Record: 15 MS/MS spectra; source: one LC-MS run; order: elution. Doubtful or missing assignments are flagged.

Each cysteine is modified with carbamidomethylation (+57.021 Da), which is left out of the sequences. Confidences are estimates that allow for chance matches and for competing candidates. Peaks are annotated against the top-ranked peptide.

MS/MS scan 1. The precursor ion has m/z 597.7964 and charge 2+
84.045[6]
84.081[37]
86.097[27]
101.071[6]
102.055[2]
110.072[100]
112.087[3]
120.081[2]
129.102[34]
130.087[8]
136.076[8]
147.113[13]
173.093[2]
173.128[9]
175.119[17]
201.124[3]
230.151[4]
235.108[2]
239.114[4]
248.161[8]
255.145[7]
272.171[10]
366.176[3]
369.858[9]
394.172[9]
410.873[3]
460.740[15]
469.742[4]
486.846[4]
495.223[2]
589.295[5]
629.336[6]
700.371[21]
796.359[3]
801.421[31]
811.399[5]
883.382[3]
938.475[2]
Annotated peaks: none
Candidate: unknown

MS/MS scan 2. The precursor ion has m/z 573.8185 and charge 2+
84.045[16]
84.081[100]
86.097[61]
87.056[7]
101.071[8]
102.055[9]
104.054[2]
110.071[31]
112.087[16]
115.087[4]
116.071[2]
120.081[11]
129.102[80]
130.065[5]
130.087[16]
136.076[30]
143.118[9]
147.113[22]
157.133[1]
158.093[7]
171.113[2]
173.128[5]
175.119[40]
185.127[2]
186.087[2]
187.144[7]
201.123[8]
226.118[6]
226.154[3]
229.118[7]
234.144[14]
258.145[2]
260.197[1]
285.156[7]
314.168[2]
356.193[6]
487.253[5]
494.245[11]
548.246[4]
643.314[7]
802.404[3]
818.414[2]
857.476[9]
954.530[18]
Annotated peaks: none
Candidate: unknown

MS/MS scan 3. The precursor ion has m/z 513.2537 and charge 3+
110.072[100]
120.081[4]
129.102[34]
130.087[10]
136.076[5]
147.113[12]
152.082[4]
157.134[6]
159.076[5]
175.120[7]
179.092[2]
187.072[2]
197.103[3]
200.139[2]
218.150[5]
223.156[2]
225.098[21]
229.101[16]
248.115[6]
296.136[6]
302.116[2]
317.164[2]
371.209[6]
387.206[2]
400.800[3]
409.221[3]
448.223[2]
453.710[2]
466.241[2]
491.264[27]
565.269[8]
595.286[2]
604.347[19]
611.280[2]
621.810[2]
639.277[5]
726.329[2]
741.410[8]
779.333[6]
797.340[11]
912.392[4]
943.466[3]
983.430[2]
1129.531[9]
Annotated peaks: none
Candidate: no reliable match

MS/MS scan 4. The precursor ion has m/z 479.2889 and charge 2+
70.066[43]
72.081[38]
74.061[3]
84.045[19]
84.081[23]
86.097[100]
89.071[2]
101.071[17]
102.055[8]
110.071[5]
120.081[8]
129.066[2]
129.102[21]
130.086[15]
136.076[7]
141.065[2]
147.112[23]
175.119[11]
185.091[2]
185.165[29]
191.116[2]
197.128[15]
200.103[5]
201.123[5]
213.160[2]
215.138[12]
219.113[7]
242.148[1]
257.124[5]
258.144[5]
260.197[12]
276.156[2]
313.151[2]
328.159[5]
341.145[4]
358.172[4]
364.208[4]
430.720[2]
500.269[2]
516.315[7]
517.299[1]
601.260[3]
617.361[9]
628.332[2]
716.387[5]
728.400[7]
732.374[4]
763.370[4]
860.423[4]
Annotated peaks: none
Candidate: not identified

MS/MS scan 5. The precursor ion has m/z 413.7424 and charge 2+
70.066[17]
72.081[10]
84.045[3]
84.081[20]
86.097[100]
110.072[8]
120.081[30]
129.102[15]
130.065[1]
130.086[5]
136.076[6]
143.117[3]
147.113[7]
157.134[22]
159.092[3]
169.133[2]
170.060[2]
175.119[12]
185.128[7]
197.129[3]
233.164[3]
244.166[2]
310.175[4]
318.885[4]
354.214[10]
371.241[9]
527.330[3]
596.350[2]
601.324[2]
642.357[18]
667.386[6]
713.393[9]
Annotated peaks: none
Candidate: unidentified

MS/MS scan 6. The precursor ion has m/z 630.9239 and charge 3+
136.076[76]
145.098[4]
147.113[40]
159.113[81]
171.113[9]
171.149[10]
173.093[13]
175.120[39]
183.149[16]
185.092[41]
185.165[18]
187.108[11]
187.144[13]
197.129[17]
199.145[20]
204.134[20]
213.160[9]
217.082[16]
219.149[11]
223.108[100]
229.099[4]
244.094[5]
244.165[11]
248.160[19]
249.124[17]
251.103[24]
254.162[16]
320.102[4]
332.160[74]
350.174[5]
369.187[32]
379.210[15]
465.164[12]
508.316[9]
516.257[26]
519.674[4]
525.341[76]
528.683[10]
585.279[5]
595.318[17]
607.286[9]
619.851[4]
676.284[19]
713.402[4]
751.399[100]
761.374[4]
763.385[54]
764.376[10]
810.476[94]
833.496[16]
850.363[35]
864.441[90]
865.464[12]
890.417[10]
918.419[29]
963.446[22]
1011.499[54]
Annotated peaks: none
Candidate: none found

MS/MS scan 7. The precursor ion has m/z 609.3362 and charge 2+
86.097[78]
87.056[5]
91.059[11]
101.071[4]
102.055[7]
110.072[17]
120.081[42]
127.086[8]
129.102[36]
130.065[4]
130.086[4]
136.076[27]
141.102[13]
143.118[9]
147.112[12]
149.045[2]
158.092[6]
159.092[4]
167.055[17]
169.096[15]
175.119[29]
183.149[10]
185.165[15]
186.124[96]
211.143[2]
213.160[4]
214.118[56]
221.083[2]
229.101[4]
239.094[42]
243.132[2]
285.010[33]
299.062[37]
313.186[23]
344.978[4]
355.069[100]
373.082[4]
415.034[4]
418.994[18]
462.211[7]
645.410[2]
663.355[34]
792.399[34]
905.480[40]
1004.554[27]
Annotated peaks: 186.124 (a2), 86.097 (Imm-L/I), 214.118 (b2), 120.081 (Imm-F), 905.480 (y9), 663.355 (y7), 792.399 (y8), 175.119 (y1), 1004.554 (y10), 313.186 (b3), 185.165 (internal VL-CO), 102.055 (Imm-E), 158.092 (y1-NH3), 87.056 (a1), 213.160 (internal VL), 243.132 (internal LE)
Candidate: NVVLEGGVAFGR - 0.70

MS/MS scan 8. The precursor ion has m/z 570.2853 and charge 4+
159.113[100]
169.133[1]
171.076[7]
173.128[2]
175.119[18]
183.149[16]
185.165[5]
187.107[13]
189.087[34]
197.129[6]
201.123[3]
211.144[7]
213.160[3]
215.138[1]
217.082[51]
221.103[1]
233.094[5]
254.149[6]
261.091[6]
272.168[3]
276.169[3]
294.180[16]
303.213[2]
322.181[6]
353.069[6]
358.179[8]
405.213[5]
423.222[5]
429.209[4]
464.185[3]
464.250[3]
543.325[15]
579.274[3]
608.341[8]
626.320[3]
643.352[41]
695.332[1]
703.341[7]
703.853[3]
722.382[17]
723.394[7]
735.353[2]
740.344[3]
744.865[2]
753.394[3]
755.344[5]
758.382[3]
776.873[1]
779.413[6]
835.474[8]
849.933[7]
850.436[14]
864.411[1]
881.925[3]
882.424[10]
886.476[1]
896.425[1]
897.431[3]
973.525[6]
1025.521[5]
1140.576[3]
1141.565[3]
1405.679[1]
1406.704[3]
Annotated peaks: none
Candidate: none found

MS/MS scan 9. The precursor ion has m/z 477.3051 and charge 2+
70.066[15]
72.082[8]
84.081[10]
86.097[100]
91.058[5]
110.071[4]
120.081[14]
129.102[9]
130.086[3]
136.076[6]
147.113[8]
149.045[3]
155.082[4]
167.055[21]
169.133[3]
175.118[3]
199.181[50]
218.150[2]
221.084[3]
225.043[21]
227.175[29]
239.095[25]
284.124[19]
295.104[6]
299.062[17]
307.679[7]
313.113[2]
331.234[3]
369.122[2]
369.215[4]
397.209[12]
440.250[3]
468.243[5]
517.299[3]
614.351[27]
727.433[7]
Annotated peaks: 86.097 (Imm-L/I), 199.181 (a2), 227.175 (b2), 614.351 (y5), 70.066 (Imm-P), 84.081 (Imm-K-NH3), 129.102 (y1-H2O), 147.113 (y1), 307.679 (y5++), 727.433 (y6), 468.243 (internal LQPE), 130.086 (y1-NH3)
Candidate: LLLLQPEK - 0.30

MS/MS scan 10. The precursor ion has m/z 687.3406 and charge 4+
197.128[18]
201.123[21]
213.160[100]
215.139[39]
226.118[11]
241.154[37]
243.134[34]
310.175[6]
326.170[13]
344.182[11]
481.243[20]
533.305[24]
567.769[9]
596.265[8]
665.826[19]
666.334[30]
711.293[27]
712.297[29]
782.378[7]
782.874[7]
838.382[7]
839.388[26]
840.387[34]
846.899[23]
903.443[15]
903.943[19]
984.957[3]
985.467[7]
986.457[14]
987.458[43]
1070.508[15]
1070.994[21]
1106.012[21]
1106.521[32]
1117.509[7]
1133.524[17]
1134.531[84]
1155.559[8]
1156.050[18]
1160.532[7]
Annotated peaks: none
Candidate: unidentified

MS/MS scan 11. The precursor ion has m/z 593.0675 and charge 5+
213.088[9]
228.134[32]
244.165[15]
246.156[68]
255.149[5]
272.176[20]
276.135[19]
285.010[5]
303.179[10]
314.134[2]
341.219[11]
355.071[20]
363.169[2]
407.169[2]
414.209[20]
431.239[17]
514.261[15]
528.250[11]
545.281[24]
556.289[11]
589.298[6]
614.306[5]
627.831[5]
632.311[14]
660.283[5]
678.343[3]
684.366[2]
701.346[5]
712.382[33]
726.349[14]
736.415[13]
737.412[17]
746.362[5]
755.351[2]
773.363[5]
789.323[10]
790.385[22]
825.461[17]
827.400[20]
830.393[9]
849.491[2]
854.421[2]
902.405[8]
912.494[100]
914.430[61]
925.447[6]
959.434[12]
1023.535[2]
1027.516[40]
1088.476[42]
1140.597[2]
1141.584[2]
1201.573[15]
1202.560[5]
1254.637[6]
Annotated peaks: none
Candidate: not identified

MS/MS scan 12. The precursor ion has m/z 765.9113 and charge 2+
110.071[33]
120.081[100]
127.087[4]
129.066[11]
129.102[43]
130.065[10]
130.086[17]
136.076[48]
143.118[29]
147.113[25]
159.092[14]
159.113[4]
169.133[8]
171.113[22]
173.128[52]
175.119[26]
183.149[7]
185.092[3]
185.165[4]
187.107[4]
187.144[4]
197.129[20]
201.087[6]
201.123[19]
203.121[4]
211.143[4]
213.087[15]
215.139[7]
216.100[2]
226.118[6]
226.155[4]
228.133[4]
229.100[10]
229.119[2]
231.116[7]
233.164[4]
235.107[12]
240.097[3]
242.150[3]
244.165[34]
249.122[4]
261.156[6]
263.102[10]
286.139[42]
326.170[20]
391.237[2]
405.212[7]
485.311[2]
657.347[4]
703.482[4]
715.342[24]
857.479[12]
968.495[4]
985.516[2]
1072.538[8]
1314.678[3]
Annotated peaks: 120.081 (Imm-F), 129.102 (y1-H2O), 286.139 (b3), 244.165 (y2), 143.118 (a2), 147.113 (y1), 171.113 (b2), 130.086 (y1-NH3), 857.479 (y8), 657.347 (y6), 226.155 (y2-H2O), 968.495 (y9-NH3), 985.516 (y9), 485.311 (y4)
Candidate: AVDFLQSLGDQLPK - 0.85

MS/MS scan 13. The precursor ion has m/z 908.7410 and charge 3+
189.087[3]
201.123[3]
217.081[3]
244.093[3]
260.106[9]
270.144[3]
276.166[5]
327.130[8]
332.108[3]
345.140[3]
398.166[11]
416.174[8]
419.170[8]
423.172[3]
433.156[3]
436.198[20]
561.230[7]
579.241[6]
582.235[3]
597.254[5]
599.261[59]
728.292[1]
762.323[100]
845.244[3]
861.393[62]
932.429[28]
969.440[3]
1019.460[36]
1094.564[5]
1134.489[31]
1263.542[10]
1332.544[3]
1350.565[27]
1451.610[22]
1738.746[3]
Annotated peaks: none
Candidate: no peptide assigned

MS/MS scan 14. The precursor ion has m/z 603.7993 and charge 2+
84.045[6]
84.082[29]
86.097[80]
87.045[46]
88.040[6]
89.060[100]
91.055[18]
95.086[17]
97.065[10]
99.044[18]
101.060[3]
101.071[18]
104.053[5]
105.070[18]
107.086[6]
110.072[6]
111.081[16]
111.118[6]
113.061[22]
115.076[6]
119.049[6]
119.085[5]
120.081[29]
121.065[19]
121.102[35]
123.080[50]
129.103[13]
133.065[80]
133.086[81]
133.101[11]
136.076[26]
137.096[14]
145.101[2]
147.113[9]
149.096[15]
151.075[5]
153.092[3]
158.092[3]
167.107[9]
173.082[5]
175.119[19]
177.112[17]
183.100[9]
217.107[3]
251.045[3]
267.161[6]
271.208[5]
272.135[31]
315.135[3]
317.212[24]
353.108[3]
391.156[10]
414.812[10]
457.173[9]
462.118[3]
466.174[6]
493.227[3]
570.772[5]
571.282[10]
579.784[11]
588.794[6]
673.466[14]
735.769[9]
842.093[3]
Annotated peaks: none
Candidate: no peptide assigned

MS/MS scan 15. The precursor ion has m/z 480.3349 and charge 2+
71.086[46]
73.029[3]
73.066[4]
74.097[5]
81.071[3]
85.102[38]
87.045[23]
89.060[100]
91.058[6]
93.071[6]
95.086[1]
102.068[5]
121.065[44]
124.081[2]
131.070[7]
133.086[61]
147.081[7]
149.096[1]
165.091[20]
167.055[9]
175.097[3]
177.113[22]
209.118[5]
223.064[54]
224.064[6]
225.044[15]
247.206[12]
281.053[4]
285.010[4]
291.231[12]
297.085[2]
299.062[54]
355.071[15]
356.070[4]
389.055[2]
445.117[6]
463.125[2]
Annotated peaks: none
Candidate: unassigned

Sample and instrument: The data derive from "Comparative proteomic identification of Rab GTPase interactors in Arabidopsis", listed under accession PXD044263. Sample: Arabidopsis thaliana. Liquid-grown seedling roots treated with NAA; DTSSP crosslinking, microsome solubilisation in CHAPS, anti-GFP magnetic bead co-IP; short SDS-PAGE, in-gel trypsin digestion; C18 nanoLC 60 min gradient, Q Exactive HF, top-12 HCD. The sample: strain: Col-0; material: roots; treatment: naphthyl acetic acid; dose: 5 µM; time: 3 days after treatment (17 days growth); medium: 0.3x Murashige and Skoog, 1% sucrose, liquid; extract: anti-GFP co-immunoprecipitation of crosslinked microsomes. The peptides result from digestion with trypsin.